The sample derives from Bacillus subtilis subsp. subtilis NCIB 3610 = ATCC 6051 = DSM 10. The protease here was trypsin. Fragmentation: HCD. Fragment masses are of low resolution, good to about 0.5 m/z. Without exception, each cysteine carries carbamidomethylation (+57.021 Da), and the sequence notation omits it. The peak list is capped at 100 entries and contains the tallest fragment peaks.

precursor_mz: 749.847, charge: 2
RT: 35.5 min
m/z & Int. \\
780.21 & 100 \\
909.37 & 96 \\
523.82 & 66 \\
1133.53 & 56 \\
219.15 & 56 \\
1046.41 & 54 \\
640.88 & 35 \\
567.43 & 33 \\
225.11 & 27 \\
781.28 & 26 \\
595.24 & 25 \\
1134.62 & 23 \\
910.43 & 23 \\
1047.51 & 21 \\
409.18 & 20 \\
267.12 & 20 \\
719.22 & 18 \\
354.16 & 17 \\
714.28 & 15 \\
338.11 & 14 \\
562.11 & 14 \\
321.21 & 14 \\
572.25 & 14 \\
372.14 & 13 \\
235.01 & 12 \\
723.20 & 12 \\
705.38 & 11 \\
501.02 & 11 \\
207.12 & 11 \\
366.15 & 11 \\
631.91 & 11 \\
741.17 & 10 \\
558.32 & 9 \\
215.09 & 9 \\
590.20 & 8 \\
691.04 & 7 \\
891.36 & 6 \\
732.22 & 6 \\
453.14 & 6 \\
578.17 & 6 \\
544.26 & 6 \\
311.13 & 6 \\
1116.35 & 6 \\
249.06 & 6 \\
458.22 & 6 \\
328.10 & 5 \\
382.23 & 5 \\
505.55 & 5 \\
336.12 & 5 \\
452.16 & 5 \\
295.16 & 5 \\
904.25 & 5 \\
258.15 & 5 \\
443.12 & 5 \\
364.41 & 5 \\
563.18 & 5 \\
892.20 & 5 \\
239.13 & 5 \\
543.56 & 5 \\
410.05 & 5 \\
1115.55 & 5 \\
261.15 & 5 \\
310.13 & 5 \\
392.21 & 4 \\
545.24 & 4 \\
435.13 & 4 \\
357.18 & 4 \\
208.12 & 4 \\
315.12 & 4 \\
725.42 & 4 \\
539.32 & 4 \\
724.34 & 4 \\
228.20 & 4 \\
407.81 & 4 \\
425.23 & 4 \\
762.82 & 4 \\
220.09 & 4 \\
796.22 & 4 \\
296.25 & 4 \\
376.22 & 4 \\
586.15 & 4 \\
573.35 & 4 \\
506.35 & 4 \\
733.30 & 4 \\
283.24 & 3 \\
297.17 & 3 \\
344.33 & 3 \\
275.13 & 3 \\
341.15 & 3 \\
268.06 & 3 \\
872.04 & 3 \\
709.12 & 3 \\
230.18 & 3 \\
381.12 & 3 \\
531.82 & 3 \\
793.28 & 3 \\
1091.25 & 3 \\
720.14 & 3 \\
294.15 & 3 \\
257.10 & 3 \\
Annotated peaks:
y3	409.18
y4	595.24
y5	723.20
y6	780.21
y7	909.37
y8	1046.41
y8++	523.82
y9	1133.53
y9++	567.43
y10++	640.88
y11++	714.28
b2	219.15
b3	366.15
b4	453.14
b5	590.20
b6	719.22
b8	904.25
y3-NH3	392.21
y7-H2O	891.36
y9-H2O	1115.55
y9-H2O++	558.32
y10-H2O++	631.91
b4-H2O	435.13
b5-H2O	572.25
a4	425.23
y2 or a3	338.11
y5-H2O or y11-H2O++	705.38
y3 iso1	410.05
b5-H2O iso1	573.35
b6 iso1	720.14
y5 iso1	724.34
y6 iso1	781.28
y7-H2O iso1	892.20
y7 iso1	910.43
y8 iso1	1047.51
y9 iso1	1134.62
Interpretation: AFFSHEGQWAYR (almost certain, 99%)
PTMs: none; Elemental formula: C71H91N19O18; Protein's organism: Bacillus subtilis; Precursor neutral mass: 1497.679 Da; Order not shown by the fragments: A10-R12